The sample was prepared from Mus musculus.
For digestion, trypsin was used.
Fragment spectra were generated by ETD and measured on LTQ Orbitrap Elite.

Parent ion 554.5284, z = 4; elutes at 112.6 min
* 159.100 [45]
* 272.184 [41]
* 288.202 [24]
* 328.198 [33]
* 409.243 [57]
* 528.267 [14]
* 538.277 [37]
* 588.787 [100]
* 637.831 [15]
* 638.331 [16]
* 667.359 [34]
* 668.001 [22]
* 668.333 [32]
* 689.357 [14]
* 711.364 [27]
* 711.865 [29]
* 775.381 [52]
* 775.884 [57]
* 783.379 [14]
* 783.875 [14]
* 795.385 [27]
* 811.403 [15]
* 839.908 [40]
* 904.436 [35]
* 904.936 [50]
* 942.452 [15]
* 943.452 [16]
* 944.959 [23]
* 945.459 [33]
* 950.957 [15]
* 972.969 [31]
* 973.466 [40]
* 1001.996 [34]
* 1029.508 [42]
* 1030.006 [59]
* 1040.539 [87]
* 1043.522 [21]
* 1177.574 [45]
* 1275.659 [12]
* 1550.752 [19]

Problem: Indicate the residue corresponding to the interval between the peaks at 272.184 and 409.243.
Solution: Gap 137.059: histidine (H), residue mass 137.059.

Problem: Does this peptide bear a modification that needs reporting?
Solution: No.

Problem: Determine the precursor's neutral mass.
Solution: With 1.00728 as the proton mass, (m/z − 1.00728) × 4 = 2214.084 Da.

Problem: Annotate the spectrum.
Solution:
288.202	y2
811.403	y6
159.100	z1
272.184	z2
409.243	z3
795.385	z6
942.452	z7
588.787	z9²⁺
944.959	z15²⁺
328.198	c3
1040.539	c9
637.831	c11²⁺
711.364	c12²⁺
839.908	c14²⁺
904.436	c15²⁺
972.969	c16²⁺
1029.508	c17²⁺
668.333	z5+H
1177.574	z9+H
638.331	c11²⁺ 13C
711.865	c12²⁺ 13C
904.936	c15²⁺ 13C
943.452	z7 13C
945.459	z15²⁺ 13C
973.466	c16²⁺ 13C
1030.006	c17²⁺ 13C

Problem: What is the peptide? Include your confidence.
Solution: {"NVPLPEFPEHPFQEEHLR": "98%"}

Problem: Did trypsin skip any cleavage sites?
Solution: Zero.

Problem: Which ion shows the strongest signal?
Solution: m/z: 588.787 | Ion: z9²⁺ | Description: the last 9 residues (HPFQEEHLR), charge 2+